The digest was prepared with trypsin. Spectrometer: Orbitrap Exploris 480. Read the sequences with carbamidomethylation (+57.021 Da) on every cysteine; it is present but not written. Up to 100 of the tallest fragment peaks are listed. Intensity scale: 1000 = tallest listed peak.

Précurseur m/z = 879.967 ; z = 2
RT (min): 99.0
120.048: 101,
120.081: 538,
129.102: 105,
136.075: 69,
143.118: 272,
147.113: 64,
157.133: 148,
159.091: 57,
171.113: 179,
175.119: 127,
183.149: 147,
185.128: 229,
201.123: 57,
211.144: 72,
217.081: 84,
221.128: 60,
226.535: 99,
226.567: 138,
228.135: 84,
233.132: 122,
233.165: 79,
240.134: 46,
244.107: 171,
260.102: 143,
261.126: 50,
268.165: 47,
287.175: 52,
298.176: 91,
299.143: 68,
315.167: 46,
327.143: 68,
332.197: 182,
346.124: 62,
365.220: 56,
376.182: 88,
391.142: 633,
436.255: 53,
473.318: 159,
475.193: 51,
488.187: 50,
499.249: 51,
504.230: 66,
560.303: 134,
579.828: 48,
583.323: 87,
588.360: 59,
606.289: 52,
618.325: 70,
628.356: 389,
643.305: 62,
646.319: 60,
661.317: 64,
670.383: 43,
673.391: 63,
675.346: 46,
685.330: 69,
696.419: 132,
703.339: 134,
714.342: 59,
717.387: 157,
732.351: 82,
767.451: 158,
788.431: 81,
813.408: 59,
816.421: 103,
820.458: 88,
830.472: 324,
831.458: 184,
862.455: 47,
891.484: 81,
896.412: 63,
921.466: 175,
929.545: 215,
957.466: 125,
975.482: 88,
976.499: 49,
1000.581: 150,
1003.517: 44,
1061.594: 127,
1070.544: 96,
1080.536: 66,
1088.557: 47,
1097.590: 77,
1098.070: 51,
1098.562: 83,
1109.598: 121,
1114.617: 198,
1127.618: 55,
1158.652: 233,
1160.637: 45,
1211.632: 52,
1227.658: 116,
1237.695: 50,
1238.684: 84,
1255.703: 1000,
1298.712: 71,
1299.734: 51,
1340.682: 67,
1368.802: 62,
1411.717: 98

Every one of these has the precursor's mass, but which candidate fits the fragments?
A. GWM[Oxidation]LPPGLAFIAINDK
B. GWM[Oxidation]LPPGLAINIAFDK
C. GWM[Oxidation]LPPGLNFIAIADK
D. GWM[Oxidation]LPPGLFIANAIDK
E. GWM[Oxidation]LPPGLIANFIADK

It is A, GWM[Oxidation]LPPGLAFIAINDK. Count the b and y ions that match: 14 for A, 12 for B, 11 for C, 12 for D and 11 for E.

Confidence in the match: near certain
Fragment annotation: 147.113 is y1, 376.182 is y3, 560.303 is y5, 673.391 is y6, 820.458 is y7, 891.484 is y8, 1061.594 is y10, 1158.652 is y11, 579.828 is y11²⁺, 1255.703 is y12, 628.356 is y12²⁺, 244.107 is b2, 391.142 is b3, 504.230 is b4, 129.102 is y1-H2O, 1237.695 is y12-H2O, 1238.684 is y12-NH3, 327.143 is b3-CH4SO, 921.466 is b9-H2O, 268.165 is internal-PGL, 332.197 is internal-LAF, 365.220 is internal-LPPG, 436.255 is internal-PPGLA, 583.323 is internal-PPGLAF, 120.081 is imm(F), 159.091 is imm(W)